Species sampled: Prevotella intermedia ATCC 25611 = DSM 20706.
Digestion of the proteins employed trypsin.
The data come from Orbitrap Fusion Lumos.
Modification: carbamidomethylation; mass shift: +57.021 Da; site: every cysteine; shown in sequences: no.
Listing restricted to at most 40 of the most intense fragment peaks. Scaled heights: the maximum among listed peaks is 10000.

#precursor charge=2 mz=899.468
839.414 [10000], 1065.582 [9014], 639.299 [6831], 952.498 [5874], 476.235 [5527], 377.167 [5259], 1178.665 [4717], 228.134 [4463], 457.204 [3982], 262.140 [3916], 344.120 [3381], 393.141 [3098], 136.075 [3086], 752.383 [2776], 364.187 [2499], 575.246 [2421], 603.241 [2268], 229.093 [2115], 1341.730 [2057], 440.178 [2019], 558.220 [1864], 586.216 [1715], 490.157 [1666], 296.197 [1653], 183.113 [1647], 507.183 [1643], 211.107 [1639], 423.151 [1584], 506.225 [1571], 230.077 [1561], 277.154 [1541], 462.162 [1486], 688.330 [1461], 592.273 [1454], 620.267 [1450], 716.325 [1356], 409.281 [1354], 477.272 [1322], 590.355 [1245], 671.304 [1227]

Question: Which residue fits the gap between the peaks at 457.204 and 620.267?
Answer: Between the peaks lies a gap of 163.063, matching tyrosine (Y), for which the residue mass is 163.063.

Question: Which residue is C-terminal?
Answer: K, that is, lysine.

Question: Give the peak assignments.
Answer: y2 (262.140) | y3 (377.167) | y4 (476.235) | y5 (639.299) | y6 (752.383) | y7 (839.414) | y8 (952.498) | y9 (1065.582) | y10 (1178.665) | y11 (1341.730) | b2 (228.134) | b4 (457.204) | b5 (620.267) | b2-17 (211.107) | b4-17 (440.178) | b5-17 (603.241) | b6-17 (716.325) | a5 (592.273) | int. NN (229.093) | int. ND (230.077) | int. YI (277.154) | int. NND (344.120) | int. SLY (364.187) | int. NDY (393.141) | int. ISLY (477.272) | int. NDYI (506.225) | int. NNDY (507.183) | imm Y (136.075)

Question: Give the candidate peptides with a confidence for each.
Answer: LNNDYILISLYVDDK (confidence 99%)

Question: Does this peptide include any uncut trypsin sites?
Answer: Count: 0.